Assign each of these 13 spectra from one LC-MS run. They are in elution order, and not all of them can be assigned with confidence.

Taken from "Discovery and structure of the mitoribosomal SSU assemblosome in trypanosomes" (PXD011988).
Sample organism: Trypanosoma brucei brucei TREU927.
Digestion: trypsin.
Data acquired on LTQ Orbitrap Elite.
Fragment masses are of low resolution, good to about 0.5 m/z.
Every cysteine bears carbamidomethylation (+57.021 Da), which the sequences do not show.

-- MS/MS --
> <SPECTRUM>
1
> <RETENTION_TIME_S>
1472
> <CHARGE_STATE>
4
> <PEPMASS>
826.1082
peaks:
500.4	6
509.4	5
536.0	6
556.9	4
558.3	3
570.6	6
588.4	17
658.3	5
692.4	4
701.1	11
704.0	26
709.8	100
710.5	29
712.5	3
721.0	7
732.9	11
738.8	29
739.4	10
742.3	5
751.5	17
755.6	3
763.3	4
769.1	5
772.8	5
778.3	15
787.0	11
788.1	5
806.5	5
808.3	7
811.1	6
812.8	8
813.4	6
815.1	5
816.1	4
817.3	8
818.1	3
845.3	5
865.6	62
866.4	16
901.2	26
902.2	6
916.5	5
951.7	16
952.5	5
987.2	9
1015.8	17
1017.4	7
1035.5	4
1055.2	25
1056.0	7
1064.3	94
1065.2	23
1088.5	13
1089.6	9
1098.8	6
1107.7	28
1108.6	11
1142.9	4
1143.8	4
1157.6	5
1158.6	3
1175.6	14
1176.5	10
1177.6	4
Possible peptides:
1. RSENAN(+0.98)GDATASPGATAGENPASSGDWASHMQR | 0.85
2. RSEN(+0.98)ANGDATASPGATAGENPASSGDWASHMQR | 0.05
Elemental formula: C131H201N45O54S
Theoretical neutral mass: 3300.4086 Da
Error: -1.5 ppm
Explained intensity: 61%
From protein: Uncharacterized protein (30M24.380, Q586P5)
Residues: 46-78
Species: Trypanosoma brucei
Fragment assignments (top candidate): y5 at 658.3; y16^2 at 865.6; y17^2 at 901.2; y18^2 at 951.7; y19^2 at 987.2; y20^2 at 1015.8; y21^3 at 709.8; y22^2 at 1107.7; y22^3 at 738.8; b5 at 558.3; b8 at 845.3; b9 at 916.5; b10 at 1017.4; b11 at 1088.5; b12 at 1175.6; b12^2 at 588.4; b15^2 at 701.1; b16^2 at 751.5; b17^2 at 787.0; a8 at 817.3; y21^2 or b23^2 at 1064.3; b11 M+1 at 1089.6; b12 M+1 at 1176.5

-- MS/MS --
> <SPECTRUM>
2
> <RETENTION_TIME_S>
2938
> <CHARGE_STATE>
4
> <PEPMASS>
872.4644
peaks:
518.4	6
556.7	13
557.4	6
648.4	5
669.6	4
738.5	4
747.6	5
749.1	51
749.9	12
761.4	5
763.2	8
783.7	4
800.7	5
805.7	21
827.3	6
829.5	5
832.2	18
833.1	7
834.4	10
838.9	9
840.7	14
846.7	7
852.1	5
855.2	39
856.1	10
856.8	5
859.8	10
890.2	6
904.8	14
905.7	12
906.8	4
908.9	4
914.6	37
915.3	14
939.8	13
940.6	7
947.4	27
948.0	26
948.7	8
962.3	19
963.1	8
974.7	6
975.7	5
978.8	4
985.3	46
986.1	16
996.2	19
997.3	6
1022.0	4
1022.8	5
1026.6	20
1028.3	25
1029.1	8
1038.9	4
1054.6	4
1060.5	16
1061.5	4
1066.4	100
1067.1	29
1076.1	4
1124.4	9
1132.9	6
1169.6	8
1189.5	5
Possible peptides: no peptide assigned

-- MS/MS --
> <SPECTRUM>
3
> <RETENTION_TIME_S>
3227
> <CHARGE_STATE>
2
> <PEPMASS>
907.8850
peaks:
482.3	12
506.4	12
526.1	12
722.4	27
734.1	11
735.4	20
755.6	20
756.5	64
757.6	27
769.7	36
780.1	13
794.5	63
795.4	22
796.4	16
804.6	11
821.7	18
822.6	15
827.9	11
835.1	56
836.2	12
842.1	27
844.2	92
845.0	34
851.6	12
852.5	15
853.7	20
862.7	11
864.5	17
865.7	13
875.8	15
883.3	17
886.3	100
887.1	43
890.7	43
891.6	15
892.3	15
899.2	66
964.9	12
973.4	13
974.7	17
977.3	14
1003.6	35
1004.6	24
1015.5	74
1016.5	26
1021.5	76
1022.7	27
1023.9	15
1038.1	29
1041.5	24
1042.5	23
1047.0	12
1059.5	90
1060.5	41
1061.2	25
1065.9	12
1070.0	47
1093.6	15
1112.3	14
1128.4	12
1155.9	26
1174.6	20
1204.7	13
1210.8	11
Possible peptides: no confident match

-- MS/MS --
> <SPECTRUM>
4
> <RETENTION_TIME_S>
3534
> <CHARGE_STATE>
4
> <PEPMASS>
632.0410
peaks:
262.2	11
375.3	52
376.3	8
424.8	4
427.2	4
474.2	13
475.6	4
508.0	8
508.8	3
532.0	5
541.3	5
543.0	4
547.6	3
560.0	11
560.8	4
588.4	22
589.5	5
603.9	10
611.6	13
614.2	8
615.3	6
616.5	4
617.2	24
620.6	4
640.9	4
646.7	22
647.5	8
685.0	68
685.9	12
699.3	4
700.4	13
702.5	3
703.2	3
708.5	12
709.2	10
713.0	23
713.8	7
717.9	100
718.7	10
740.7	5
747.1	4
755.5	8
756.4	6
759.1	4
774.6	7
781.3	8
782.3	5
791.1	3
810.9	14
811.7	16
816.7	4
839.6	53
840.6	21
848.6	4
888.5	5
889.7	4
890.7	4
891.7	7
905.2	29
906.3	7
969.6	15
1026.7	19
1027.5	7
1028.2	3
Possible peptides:
1. GFCHLCIGQEAIPVGMENVLSR + a calcium ion in place of two protons (+37.947 Da) (site open) | 0.90
From protein: pyruvate dehydrogenase (acetyl-transferring) (Tb10.389.0890, Q388X3)
Residues: 75-96
Species: Trypanosoma brucei
Fragment assignments: y2 at 262.2; y3 at 375.3; y5 at 588.4; y7^2 at 424.8; y14^2 at 791.1; b12^2 at 713.0; b15^2 at 839.6; b16^2 at 905.2; b17^2 at 969.6; b18^2 at 1026.7; y6-NH3 at 700.4; y13-H2O^2 at 717.9; a4 or y4 at 474.2; y3 M+1 at 376.3; y5 M+1 at 589.5

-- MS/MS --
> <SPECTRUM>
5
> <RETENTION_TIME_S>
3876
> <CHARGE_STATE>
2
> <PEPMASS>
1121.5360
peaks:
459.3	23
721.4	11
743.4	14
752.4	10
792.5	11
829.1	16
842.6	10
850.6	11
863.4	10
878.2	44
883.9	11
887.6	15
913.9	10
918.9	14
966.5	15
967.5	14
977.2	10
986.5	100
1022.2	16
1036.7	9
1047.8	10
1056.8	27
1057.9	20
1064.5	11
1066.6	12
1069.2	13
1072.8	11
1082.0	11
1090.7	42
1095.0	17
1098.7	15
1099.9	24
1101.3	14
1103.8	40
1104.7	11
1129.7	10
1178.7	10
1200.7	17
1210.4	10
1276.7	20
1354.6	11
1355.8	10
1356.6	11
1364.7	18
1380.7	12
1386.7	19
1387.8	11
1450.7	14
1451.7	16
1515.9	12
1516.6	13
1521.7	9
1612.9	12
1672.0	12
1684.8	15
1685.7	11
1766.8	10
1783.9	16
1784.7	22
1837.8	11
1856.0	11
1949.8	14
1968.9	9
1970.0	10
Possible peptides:
1. EAAPTTGVEGEAWEAYVALQK with a sodium ion in place of a proton (+21.982 Da) (unlocalised) | 0.40
Fragment assignments: y4 at 459.3; y6 at 721.4; y7 at 792.5; y10 at 1178.7; y12 at 1364.7; y13 at 1515.9; y15 at 1672.0; b11 at 1064.5; b14 at 1450.7; b15 at 1521.7; b16 at 1684.8; b17 at 1783.9; y17-H2O at 1856.0; b19-H2O at 1949.8; b9 or y16-H2O^2 at 878.2; b14 M+1 at 1451.7; b16 M+1 at 1685.7; b17 M+1 at 1784.7

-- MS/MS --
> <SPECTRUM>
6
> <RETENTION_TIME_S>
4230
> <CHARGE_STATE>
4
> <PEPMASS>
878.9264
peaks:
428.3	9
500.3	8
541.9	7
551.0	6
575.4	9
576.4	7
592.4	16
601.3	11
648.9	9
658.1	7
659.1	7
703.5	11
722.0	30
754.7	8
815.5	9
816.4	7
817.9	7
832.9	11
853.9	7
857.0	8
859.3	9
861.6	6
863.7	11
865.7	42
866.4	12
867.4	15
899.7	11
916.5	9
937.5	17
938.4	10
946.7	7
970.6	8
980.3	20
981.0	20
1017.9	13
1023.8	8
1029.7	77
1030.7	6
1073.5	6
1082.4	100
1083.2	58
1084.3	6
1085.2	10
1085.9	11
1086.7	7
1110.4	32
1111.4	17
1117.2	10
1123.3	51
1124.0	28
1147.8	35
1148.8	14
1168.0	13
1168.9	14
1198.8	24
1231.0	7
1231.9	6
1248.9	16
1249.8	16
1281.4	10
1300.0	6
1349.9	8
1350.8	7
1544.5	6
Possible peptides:
1. HSGLDASFTTTTMPQEVAVAVCDQQIQFPAIK + a sodium ion in place of a proton (+21.982 Da) (site open) | 0.40
Fragment assignments: y4 at 428.3; y5 at 575.4; y6 at 703.5; y19^2 at 1082.4; y20^2 at 1147.8; y22^2 at 1248.9; y24^2 at 1349.9; b8 at 815.5; b9 at 916.5

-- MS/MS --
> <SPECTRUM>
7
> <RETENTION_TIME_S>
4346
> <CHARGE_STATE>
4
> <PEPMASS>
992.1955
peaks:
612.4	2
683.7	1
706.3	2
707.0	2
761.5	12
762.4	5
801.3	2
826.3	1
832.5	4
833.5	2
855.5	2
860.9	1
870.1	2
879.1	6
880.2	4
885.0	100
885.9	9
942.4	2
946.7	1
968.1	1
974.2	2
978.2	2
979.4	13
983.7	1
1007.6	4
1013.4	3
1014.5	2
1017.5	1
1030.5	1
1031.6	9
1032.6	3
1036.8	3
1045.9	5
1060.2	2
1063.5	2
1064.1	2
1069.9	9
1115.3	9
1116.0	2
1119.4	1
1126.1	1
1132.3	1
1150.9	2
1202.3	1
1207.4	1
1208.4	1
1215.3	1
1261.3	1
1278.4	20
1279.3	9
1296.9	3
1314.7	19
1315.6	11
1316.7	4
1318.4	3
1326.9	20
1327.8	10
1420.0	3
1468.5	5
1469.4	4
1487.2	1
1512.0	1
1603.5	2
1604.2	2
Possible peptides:
1. FHDLVSNSMPWPPGTAPVSCEEMMLQGLAPGTCGGGR + a sodium ion in place of a proton (+21.982 Da) (site open) | 0.40
Fragment assignments: y8 at 761.5; y9 at 832.5; y21^2 at 1115.3; y25^2 at 1278.4; y26^2 at 1326.9; y27^2 at 1420.0; y28^2 at 1468.5; b5 at 612.4; b9 at 1031.6; b11 at 1314.7; b9-H2O at 1013.4; y8 M+1 at 762.4; y9 M+1 at 833.5; b9 M+1 at 1032.6; b11 M+1 at 1315.6

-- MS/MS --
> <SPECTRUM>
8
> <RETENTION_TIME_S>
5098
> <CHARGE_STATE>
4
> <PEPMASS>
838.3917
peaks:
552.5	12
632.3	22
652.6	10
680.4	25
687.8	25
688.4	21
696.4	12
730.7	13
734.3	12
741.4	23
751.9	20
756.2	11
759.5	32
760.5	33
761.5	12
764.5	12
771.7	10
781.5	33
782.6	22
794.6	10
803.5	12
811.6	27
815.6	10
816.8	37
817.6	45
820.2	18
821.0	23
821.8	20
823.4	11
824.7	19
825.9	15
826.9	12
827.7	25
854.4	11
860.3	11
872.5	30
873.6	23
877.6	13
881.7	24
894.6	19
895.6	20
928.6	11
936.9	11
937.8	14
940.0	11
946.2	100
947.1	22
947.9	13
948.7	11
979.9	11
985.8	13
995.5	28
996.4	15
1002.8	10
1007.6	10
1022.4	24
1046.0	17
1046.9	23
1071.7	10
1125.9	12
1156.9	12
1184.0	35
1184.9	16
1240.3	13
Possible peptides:
1. TWEEAAAILDCTVEELQQCN(+0.98)GHAALTYQK | 0.90
Elemental formula: C143H220N38O51S2
Theoretical neutral mass: 3349.5231 Da
Error: +4.3 ppm
Explained intensity: 32%
From protein: LysM domain-containing protein (Tb05.45E22.300, Q57Z45)
Residues: 554-582
Species: Trypanosoma brucei
Fragment assignments: y5 at 652.6; y7 at 794.6; y13^2 at 760.5; y14^2 at 816.8; y15^2 at 881.7; y16^2 at 946.2; y17^2 at 995.5; y20^2 at 1184.0; y21^2 at 1240.3; b6 at 688.4; b7 at 759.5; b8 at 872.5; b7-H2O at 741.4

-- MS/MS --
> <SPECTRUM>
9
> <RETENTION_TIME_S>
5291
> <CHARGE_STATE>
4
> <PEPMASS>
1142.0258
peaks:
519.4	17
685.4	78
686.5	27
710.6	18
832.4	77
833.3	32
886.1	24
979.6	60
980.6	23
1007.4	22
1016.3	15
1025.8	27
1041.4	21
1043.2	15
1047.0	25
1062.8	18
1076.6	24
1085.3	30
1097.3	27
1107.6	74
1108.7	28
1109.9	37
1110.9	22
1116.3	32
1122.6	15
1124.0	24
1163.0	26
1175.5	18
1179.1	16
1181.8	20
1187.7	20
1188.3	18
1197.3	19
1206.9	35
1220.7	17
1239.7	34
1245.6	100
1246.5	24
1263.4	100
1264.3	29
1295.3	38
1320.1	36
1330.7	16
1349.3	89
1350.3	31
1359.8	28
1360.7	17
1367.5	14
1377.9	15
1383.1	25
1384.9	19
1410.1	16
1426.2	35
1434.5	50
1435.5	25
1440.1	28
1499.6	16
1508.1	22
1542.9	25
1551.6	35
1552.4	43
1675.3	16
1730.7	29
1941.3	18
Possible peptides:
1. TYSHPPQLTPTQLSFNDINSMYCVGNDELIQFFPEGLGGR and a sodium ion in place of a proton (+21.982 Da), position not fixed by the fragments | 0.40
Fragment assignments: y7 at 685.4; y8 at 832.4; y9 at 979.6; y10 at 1107.6; y11 at 1220.7; y16^2 at 886.1; y19^2 at 1097.3; y20^2 at 1163.0; y22^2 at 1263.4; y23^2 at 1320.1; y26^2 at 1508.1; y27^2 at 1551.6; b10 at 1122.6; b27^2 at 1552.4; y21-H2O^2 at 1197.3; y25^2 or y38^3 at 1434.5; y7 M+1 at 686.5; y8 M+1 at 833.3; y9 M+1 at 980.6; y10 M+1 at 1108.7

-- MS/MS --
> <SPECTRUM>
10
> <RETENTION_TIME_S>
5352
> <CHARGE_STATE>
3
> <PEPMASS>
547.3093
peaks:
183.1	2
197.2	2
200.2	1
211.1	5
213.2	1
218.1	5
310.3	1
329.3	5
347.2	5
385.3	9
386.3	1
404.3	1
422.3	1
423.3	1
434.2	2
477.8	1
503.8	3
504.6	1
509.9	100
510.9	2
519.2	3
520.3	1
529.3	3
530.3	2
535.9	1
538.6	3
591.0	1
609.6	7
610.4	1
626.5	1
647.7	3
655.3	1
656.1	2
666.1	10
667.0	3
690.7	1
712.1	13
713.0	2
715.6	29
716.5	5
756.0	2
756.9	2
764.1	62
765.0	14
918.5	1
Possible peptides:
1. IPVIFLVNLFDEAK, carrying a sodium ion in place of a proton (+21.982 Da) at an undetermined site | 0.90
From protein: Ribosomal protein L9 domain-containing protein (Tb05.6E7.50, Q57UC5)
Residues: 113-126
Species: Trypanosoma brucei
Fragment assignments: y2 at 218.1; y3 at 347.2; y10^2 at 609.6; y11^2 at 666.1; y12^2 at 715.6; y13^2 at 764.1; b2 at 211.1; b11^2 at 647.7; b12^2 at 712.1; y3-H2O at 329.3; a2 at 183.1

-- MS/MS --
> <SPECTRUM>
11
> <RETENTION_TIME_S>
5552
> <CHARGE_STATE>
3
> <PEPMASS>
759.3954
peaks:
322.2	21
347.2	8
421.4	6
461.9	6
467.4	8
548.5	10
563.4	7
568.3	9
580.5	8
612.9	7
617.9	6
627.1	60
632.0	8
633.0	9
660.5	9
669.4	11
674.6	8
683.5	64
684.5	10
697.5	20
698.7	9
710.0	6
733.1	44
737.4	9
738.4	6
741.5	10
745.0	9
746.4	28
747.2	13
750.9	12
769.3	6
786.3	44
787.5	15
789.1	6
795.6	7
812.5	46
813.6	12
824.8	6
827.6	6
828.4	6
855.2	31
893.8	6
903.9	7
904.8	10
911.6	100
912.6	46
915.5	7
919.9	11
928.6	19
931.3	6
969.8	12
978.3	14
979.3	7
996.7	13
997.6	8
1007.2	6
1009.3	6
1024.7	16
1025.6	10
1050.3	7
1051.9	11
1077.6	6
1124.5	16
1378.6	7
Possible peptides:
1. N(+0.98)TIHYGVPIQQIVDEFVFR | 0.95
Elemental formula: C106H158N26O30
Theoretical neutral mass: 2275.1637 Da
Error: +0.3 ppm
Explained intensity: 63%
From protein: Uncharacterized protein (30M24.380, Q586P5)
Residues: 467-485
Species: Trypanosoma brucei
Fragment assignments: y2 at 322.2; y3 at 421.4; y4 at 568.3; y5 at 697.5; y6 at 812.5; y7 at 911.6; y8 at 1024.7; y12^2 at 746.4; b4 at 467.4; b9 at 996.7; b11^2 at 627.1; b12^2 at 683.5; b13^2 at 733.1; b15^2 at 855.2; b16^2 at 928.6; b17^2 at 978.3; b18^2 at 1051.9; y10-H2O^2 at 632.0; b6-H2O at 669.4; b11-H2O^2 at 617.9; b12-H2O^2 at 674.6; y6 M+1 at 813.6; y7 M+1 at 912.6; b9 M+1 at 997.6; y8 M+1 at 1025.6

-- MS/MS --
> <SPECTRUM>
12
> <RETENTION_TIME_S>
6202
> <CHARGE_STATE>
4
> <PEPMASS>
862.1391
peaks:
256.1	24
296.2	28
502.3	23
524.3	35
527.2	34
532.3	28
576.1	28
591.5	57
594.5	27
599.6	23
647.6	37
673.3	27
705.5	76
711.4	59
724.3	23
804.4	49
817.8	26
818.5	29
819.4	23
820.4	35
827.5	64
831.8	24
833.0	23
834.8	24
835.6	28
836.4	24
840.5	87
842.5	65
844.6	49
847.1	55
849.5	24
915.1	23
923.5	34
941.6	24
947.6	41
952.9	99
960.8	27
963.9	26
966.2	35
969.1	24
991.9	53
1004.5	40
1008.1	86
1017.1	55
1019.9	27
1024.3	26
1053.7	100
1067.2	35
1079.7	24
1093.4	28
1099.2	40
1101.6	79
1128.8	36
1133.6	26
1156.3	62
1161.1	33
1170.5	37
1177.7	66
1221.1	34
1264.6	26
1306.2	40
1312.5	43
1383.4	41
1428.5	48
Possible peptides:
1. VYDVLSENDDMFIWLCHTAMSVLNPGDM(+15.99)R selected as M+1 | 0.80
Fragment assignments: y5 at 591.5; y6 at 705.5; y7 at 818.5; y9 at 1004.5; y17^3 at 673.3; y20^3 at 804.4; y21^3 at 842.5; b20^2 at 1221.1; b10-NH3 at 1133.6; b21^2 or b11-NH3 at 1264.6; y24^2 or b12 at 1428.5

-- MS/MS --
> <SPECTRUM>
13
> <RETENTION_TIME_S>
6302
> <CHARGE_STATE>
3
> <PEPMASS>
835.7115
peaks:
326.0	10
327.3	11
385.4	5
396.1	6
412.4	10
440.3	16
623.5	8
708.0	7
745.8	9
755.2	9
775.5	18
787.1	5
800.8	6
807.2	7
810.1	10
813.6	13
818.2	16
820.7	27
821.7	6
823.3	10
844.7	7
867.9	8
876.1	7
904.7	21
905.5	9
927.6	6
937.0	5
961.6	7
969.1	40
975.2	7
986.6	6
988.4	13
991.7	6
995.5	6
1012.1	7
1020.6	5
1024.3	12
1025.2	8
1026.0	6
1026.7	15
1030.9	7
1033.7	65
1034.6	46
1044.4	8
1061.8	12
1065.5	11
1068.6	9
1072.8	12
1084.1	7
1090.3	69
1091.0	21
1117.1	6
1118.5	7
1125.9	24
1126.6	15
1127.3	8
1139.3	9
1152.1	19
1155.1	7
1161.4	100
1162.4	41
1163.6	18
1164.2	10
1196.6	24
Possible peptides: no reliable match